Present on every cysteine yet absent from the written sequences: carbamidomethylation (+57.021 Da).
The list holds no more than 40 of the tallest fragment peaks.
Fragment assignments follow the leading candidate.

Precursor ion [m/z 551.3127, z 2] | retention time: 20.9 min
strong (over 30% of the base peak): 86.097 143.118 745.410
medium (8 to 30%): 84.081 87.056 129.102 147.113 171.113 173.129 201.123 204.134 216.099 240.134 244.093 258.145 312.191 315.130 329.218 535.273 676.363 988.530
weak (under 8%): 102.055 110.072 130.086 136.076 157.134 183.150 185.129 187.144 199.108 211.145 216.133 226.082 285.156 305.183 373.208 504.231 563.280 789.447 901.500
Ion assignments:
147.113 y1
305.183 y3
535.273 y5
745.410 y7
373.208 y7 2+
901.500 y9
988.530 y10
201.123 b2
258.145 b3
129.102 y1-H2O
130.086 y1-NH3
240.134 b3-H2O
173.129 a2
183.150 internal-PI-CO
211.145 internal-PI
312.191 internal-PIT
84.081 immonium K-NH3
86.097 immonium L/I
102.055 immonium E
Top hit: ISGVPITEGTK, 0.99
Modified residues: none; Monoisotopic mass: 1100.6077 Da; Precursor mass error: +2.8 ppm; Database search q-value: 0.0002; Observed mass: 1100.611 Da; Stretches of unproven order: P5-I6, T7-E8, G9-T10

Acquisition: The study's record names Anaerostipes caccae and Pseudoramibacter alactolyticus. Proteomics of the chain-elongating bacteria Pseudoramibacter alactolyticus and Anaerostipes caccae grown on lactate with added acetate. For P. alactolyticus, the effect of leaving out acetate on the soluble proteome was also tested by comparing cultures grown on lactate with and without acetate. Sample conditions: material: cells; time: mid-exponential phase. enzyme=trypsin. Fragment spectra were generated by HCD and measured on Q Exactive.